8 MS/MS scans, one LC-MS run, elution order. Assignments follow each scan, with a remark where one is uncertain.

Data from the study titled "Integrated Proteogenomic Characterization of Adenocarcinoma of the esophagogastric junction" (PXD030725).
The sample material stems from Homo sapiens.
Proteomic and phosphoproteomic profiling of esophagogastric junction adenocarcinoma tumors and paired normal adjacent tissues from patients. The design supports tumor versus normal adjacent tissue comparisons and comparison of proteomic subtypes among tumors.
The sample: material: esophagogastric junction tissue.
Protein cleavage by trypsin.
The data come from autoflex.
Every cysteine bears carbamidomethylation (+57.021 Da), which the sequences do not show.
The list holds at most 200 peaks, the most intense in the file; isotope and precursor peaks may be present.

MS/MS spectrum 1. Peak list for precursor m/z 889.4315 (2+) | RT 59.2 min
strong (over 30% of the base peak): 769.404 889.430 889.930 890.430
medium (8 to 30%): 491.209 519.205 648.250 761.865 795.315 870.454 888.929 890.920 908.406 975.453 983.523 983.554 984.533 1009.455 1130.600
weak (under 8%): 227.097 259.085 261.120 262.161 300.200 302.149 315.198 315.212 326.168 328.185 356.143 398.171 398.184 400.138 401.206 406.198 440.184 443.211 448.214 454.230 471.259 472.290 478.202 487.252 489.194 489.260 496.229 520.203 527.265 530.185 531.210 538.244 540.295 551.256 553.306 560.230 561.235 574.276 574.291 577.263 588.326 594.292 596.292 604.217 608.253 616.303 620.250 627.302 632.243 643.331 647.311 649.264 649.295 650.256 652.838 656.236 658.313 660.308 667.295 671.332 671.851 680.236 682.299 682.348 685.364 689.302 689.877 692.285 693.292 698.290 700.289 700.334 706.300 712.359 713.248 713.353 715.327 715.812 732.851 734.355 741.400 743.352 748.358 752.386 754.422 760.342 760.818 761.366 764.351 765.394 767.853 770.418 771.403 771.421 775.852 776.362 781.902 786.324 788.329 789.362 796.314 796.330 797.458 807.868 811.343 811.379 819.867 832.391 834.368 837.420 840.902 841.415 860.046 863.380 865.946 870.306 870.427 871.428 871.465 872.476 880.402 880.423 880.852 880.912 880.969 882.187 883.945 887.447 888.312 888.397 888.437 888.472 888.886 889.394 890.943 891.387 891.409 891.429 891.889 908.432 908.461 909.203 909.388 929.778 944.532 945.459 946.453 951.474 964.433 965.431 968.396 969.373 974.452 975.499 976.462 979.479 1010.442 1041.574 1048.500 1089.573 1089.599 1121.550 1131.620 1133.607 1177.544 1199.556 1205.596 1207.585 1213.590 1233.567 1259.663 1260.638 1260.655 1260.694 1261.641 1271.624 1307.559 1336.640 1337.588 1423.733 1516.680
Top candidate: PEEYEFLTPVEEAPK [very likely, 90%]
Elemental formula: C82H120N16O28; Calculated mass: 1776.8458 Da; Mass error: +1.5 ppm; Backbone bonds with an ion: 9 of 14; Order not fixed by the main ion series: P9-V10, A13-K15
Fragment ions: y(3) = 315.198, int. PVE = 326.168, b(3) = 356.143, a(4) = 491.209, b(4) = 519.205, a(5) = 620.250, b(5) = 648.250, y(7)-17 = 752.386, y(13)-17(2+) = 767.853, y(7) = 769.404, b(6) = 795.315, b(6)+i = 796.314, y(14)-17(2+) = 832.391, y(14)(2+) = 840.902, y(8) = 870.454, y(8)+i = 871.465, a(7) = 880.402, precursor-18(2+) = 880.423, precursor(2+) = 889.430, precursor(2+)+i = 889.930, precursor(2+)+2i = 890.430, b(7) = 908.406, y(9) = 983.554, b(8) = 1009.455, y(10) = 1130.600, b(10) = 1205.596, y(11) = 1259.663, b(13)-18 = 1516.680

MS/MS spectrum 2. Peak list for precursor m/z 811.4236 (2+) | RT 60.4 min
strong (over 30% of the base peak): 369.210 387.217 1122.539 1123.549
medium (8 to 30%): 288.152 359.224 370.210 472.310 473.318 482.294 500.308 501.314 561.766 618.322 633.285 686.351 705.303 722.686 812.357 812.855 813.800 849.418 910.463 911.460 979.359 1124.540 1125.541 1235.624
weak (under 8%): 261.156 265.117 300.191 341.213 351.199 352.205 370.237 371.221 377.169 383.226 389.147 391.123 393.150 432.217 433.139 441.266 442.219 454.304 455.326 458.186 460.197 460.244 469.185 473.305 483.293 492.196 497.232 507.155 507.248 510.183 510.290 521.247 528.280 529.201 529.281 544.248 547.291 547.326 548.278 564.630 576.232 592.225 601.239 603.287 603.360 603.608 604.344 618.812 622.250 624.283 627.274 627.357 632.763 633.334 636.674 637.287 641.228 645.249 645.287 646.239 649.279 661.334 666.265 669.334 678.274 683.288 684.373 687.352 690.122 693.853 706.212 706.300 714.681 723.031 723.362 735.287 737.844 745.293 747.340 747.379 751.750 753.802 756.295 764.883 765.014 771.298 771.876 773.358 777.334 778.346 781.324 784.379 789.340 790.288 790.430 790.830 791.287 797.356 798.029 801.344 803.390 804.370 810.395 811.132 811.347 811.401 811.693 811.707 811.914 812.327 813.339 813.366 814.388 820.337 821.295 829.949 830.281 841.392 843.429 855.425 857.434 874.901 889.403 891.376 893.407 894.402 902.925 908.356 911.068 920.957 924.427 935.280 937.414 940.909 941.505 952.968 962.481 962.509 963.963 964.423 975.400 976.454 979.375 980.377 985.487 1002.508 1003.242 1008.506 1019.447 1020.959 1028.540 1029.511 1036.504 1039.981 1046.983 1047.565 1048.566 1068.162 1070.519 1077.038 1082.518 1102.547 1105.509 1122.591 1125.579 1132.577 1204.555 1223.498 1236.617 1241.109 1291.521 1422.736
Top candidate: SLSVIPDSGYISEVR [likely, 70%]
Fragment ions: b(3) = 288.152, int. LSV = 300.191, b(4)-18 = 369.210, b(4)-18+i = 370.210, b(4) = 387.217, a(5) = 472.310, a(5)+i = 473.318, b(5)-18 = 482.294, b(5)-18+i = 483.293, b(5) = 500.308, b(5)+i = 501.314, y(10)(2+) = 561.766, y(11)(2+) = 618.322, int. PDSGYI = 633.285, y(8) = 910.463, y(8)+i = 911.460, y(10)-17 = 1105.509, y(10) = 1122.539, y(10)+i = 1123.549, b(11) = 1132.577, y(11) = 1235.624

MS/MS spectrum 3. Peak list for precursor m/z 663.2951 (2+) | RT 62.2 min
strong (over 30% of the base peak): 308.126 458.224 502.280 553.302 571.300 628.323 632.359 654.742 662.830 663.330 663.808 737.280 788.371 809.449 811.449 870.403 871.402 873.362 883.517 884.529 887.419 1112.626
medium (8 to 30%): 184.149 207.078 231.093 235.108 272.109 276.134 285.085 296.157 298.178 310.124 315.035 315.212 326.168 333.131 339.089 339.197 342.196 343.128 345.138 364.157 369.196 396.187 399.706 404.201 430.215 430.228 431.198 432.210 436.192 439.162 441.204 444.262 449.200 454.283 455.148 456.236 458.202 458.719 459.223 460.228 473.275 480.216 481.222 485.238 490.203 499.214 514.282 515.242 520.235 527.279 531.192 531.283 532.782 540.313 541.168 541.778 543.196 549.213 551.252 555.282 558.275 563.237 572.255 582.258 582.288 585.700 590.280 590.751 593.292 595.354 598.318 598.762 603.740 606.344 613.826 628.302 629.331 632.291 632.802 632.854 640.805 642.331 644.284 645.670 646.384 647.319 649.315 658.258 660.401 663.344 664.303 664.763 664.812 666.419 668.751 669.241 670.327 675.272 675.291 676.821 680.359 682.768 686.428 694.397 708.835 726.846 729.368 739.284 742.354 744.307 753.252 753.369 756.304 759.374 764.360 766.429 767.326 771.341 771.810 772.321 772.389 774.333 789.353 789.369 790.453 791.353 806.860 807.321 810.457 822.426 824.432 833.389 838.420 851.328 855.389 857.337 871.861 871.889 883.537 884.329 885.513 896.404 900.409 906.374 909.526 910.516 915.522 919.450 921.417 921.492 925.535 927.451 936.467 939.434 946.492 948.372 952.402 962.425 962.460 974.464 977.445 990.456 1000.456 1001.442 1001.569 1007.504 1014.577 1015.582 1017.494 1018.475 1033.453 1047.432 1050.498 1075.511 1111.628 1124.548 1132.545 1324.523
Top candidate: ITENIGCVMTGM [near certain, 99%]
Elemental formula: C53H92N14O19S3; Calculated mass: 1324.5825 Da; Mass error: -5.2 ppm; Backbone bonds with an ion: 7 of 11; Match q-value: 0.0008; Order not fixed by the main ion series: I1-N4, G11-M12
Fragment ions: y(2) = 207.078, y(3) = 308.126, b(3)-18 = 326.168, int. TEN = 345.138, a(4) = 430.228, y(4) = 439.162, b(4)-17 = 441.204, b(4) = 458.224, y(5)-18 = 520.235, b(5)-18 = 553.302, b(5) = 571.300, b(6) = 628.323, b(6)+i = 629.331, y(7)-18 = 737.280, b(7)-17 = 771.341, b(7) = 788.371, b(7)+i = 789.369, b(8)-17 = 870.403, b(8)-17+i = 871.402, b(8) = 887.419, b(9)-18 = 1000.456, b(9)-17 = 1001.442, b(9) = 1018.475

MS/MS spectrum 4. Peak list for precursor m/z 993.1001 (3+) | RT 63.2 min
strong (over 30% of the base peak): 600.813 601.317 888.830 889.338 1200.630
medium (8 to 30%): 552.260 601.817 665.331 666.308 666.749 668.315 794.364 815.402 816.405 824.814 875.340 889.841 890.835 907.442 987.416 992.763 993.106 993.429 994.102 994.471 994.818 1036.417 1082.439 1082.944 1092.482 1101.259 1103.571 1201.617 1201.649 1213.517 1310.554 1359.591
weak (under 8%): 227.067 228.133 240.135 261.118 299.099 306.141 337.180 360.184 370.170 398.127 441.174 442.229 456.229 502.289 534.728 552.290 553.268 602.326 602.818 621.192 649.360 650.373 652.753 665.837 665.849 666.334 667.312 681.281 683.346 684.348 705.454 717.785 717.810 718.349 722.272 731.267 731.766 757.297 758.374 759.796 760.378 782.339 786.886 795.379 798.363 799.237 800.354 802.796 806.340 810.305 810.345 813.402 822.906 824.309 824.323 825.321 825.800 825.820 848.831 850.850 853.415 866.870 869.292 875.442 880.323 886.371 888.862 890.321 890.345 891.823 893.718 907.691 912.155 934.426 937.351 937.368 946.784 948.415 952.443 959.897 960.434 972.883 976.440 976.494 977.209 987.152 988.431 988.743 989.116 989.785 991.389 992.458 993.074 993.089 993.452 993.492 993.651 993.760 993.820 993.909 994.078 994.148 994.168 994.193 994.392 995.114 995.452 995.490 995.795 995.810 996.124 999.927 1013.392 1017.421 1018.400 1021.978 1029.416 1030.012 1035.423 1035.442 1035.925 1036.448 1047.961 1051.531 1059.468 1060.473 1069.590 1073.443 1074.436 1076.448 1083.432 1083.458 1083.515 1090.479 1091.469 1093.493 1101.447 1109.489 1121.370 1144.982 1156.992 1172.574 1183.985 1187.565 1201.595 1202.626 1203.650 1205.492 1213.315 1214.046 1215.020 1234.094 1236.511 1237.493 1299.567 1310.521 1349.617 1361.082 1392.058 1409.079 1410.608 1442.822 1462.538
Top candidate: GGYYYYHNLETQEGGWDEPPNFVQN [likely, 65%]
Fragment ions: y(2) = 261.118, y(3) = 360.184, b(4) = 441.174, b(11)(2+) = 681.281, y(6) = 718.349, y(7)-17 = 798.363, y(7) = 815.402, y(7)+i = 816.405, b(15)(2+) = 866.870, b(16)(2+) = 959.897, precursor-17(3+) = 987.416, precursor(3+) = 993.089, b(17)(2+) = 1017.421, b(8) = 1018.400, y(9) = 1059.468, y(9)+i = 1060.473, y(12) = 1359.591

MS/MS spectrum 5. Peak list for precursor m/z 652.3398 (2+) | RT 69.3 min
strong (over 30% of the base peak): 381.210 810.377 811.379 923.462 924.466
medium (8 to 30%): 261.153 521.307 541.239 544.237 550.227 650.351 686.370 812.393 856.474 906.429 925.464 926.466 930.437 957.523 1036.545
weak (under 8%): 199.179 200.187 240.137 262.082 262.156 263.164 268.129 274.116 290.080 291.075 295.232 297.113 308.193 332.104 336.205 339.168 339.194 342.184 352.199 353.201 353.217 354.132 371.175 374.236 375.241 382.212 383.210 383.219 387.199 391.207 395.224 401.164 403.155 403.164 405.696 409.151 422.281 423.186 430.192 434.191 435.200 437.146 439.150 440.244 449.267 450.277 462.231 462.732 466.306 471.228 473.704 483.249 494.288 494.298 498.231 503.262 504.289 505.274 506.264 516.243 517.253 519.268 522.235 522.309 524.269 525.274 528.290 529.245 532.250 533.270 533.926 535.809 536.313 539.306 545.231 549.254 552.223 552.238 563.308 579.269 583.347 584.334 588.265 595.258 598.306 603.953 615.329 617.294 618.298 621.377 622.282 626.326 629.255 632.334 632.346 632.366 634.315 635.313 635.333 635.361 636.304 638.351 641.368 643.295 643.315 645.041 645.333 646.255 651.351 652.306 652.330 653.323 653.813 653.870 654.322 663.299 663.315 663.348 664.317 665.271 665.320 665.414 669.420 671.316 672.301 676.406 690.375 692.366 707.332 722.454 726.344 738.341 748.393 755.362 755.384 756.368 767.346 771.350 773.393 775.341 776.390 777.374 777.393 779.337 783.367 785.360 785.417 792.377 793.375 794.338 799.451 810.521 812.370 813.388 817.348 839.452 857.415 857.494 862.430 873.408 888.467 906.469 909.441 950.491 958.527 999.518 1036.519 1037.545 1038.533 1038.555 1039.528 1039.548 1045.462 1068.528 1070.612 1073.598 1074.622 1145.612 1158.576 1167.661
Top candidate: D[-18.0106]GIILCEFINK [very likely, 85%]
Elemental formula: C59H94N14O17S; Calculated mass: 1302.6642 Da; Mass error: +0.6 ppm; Backbone bonds with an ion: 7 of 10; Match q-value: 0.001; Order not fixed by the main ion series: D1-I3, N10-K11
Fragment ions: a(3) = 240.137, y(2) = 261.153, int. CE-28 = 262.082, y(2)+i = 262.156, b(3) = 268.129, int. CE = 290.080, a(4) = 353.217, y(3) = 374.236, y(3)+i = 375.241, b(4) = 381.210, b(4)+i = 382.212, int. LCE = 403.164, y(6)(2+) = 405.696, int. CEF = 437.146, y(7)(2+) = 462.231, y(7)(2+)+i = 462.732, b(5) = 494.298, int. ILCE = 516.243, y(4) = 521.307, y(4)+i = 522.309, int. LCEF = 550.227, y(5)-18 = 632.334, y(5) = 650.351, y(5)+i = 651.351, b(7) = 783.367, y(6)-18 = 792.377, y(6)-18+i = 793.375, y(6) = 810.377, y(6)+i = 811.379, y(7)-17 = 906.429, y(7) = 923.462, y(7)+i = 924.466, y(7)+2i = 925.464, y(7)+3i = 926.466, b(8) = 930.437, y(8) = 1036.545, y(8)+i = 1037.545, y(8)+2i = 1038.555

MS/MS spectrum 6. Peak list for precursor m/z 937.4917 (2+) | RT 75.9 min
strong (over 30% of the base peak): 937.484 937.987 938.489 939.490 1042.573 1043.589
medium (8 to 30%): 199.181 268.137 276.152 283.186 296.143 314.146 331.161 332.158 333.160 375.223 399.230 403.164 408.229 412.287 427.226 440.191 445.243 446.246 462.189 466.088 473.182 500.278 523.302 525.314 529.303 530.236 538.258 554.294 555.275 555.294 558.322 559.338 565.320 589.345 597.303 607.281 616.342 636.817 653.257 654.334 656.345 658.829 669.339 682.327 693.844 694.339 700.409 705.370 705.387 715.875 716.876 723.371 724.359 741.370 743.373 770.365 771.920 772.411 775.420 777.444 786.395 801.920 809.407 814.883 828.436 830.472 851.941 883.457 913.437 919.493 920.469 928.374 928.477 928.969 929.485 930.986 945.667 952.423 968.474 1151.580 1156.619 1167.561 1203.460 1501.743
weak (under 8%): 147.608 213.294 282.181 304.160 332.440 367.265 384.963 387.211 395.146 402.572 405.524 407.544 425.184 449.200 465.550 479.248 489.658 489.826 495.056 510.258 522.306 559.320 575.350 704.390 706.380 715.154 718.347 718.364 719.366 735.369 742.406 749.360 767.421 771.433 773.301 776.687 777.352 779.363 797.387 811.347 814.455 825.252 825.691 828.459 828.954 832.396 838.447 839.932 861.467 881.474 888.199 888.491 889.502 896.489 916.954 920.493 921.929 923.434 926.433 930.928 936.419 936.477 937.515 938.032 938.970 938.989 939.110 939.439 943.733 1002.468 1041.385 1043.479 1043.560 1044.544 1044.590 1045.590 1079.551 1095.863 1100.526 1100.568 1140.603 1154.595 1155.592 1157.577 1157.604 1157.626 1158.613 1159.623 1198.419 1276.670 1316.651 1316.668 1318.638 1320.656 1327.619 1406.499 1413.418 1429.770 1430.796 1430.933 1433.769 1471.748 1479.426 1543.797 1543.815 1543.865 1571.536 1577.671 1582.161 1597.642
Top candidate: W[+31.9898]LLLCNPGLADTIVEK [very likely, 90%]
Elemental formula: C84H136N20O26S; Calculated mass: 1872.9655 Da; Mass error: +1.8 ppm; Backbone bonds with an ion: 12 of 15; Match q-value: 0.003; Order not fixed by the main ion series: P7-G8, T12-I13, E15-K16
Fragment ions: y(2) = 276.152, a(2) = 304.160, b(2)-18 = 314.146, b(2) = 332.158, y(3) = 375.223, b(3)-18 = 427.226, b(3) = 445.243, int. PGLADT = 555.275, b(4) = 558.322, y(5) = 589.345, y(12)(2+) = 658.829, y(6) = 704.390, b(5) = 718.364, y(14)(2+) = 771.920, y(7) = 775.420, y(15)(2+) = 828.459, y(15)(2+)+i = 828.954, b(6) = 832.396, y(8) = 888.491, y(8)+i = 889.502, precursor-18(2+) = 928.477, precursor-17(2+) = 928.969, precursor(2+) = 937.484, precursor(2+)+i = 937.987, precursor(2+)+2i = 938.489, precursor(2+)+3i = 938.989, b(8)-18 = 968.474, y(10) = 1042.573, y(11) = 1156.619, y(11)+i = 1157.626, y(12) = 1316.651

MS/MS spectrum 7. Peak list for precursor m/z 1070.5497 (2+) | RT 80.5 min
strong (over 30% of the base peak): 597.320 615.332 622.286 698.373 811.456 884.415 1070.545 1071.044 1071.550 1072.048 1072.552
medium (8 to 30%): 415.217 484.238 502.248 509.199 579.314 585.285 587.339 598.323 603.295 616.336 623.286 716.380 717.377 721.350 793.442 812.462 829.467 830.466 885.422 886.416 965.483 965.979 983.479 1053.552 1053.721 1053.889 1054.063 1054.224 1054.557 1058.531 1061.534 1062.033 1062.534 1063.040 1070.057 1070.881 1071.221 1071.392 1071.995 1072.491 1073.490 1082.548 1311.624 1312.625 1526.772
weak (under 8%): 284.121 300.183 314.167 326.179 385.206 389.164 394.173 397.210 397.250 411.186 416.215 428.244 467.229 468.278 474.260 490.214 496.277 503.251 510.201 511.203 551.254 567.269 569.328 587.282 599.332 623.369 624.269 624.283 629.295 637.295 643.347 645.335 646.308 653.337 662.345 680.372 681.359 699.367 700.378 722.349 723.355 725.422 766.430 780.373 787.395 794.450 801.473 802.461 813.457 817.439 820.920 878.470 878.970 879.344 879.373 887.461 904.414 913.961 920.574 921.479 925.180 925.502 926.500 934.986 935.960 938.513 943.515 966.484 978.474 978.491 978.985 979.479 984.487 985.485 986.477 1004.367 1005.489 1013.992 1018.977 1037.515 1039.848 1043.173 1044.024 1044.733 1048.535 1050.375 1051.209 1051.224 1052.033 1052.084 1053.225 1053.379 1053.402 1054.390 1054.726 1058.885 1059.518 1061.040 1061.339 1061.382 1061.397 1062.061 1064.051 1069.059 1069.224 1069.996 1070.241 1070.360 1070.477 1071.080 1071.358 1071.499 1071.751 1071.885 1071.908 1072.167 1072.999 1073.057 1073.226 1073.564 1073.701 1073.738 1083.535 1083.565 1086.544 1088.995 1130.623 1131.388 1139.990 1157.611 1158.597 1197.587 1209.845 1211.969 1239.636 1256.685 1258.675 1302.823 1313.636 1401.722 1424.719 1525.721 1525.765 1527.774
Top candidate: IAETSITINDVVYVIDSCK [near certain, 99%]
Elemental formula: C93H154N22O33S; Calculated mass: 2139.0769 Da; Mass error: +3.7 ppm; Backbone bonds with an ion: 16 of 18; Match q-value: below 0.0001; Order not fixed by the main ion series: S17-K19
Fragment ions: b(3) = 314.167, int. AETS = 389.164, y(3) = 394.173, b(4)-18 = 397.210, b(4) = 415.217, b(5)-18 = 484.238, b(5) = 502.248, b(5)+i = 503.251, y(4) = 509.199, y(4)+i = 510.201, a(6) = 587.339, b(6)-18 = 597.320, b(6)-18+i = 598.323, b(6)-18+2i = 599.332, b(6) = 615.332, b(6)+i = 616.336, y(5) = 622.286, y(5)+i = 623.286, b(7)-18 = 698.373, b(7) = 716.380, b(7)+i = 717.377, y(6) = 721.350, y(6)+i = 722.349, y(6)+2i = 723.355, a(8) = 801.473, b(8)-18 = 811.456, b(8)-18+i = 812.462, b(8) = 829.467, b(8)+i = 830.466, y(7) = 884.415, y(7)+i = 885.422, y(16)(2+) = 913.961, b(9)-18 = 925.502, b(9)-18+i = 926.500, b(9) = 943.515, y(8)-18 = 965.483, y(8)-18+i = 966.484, y(17)(2+) = 978.491, y(17)(2+)+i = 978.985, y(17)(2+)+2i = 979.479, y(8) = 983.479, y(8)+i = 984.487, y(8)+2i = 985.485, y(18)-17(2+) = 1005.489, y(18)(2+) = 1013.992, b(10) = 1058.531, precursor-18(2+) = 1061.534, precursor-18(2+)+i = 1062.033, precursor-18(2+)+2i = 1062.534, precursor-18(2+)+3i = 1063.040, precursor(2+) = 1070.545, precursor(2+)+i = 1071.044, y(9) = 1082.548, b(11) = 1157.611, y(10) = 1197.587, b(12)-17 = 1239.636, b(12) = 1256.685, y(11) = 1311.624, y(11)+i = 1312.625, y(11)+2i = 1313.636, b(13)-18 = 1401.722, y(12) = 1424.719, y(13) = 1525.765

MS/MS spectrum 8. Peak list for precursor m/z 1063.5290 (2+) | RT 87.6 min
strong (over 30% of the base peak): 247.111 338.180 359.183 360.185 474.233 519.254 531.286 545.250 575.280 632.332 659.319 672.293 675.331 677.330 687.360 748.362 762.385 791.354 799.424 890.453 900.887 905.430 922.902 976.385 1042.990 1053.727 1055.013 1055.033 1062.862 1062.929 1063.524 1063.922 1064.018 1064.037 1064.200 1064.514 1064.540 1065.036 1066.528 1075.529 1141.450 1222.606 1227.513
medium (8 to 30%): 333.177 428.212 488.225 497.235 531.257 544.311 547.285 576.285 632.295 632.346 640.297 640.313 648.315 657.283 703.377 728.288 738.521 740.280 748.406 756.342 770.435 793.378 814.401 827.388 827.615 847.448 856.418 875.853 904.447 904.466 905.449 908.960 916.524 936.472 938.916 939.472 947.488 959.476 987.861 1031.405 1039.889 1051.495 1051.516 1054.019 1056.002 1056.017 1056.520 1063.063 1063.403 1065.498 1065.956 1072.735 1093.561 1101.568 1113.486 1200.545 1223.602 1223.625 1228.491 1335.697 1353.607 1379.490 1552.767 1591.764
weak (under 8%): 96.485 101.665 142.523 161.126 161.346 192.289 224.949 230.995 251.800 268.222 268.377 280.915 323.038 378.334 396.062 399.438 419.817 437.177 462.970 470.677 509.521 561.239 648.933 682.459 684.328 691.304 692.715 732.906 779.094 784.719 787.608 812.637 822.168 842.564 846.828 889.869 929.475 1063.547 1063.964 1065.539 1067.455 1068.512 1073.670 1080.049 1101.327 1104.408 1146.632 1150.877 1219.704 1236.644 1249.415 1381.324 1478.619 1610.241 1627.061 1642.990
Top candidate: [+26.0157]-YGINTTDIFQTVDLWEGK [very likely, 90%]
Calculated mass: 2125.0368 Da; Mass error: +3.1 ppm; Backbone bonds with an ion: 11 of 17; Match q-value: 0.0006; Order not fixed by the main ion series: Y1-G2, T6-D7, T11-D13, E16-K18
Fragment ions: b(2) = 247.111, y(3) = 333.177, b(3) = 360.185, b(4) = 474.233, y(4) = 519.254, a(5) = 547.285, b(5) = 575.280, b(5)+i = 576.285, y(5) = 632.346, b(7) = 791.354, b(8) = 904.447, y(8)-18 = 929.475, y(8) = 947.488, b(9) = 1051.516, precursor-17(2+) = 1055.013, precursor(2+) = 1063.524, y(9) = 1075.529, y(10) = 1222.606, y(10)+i = 1223.602, y(11) = 1335.697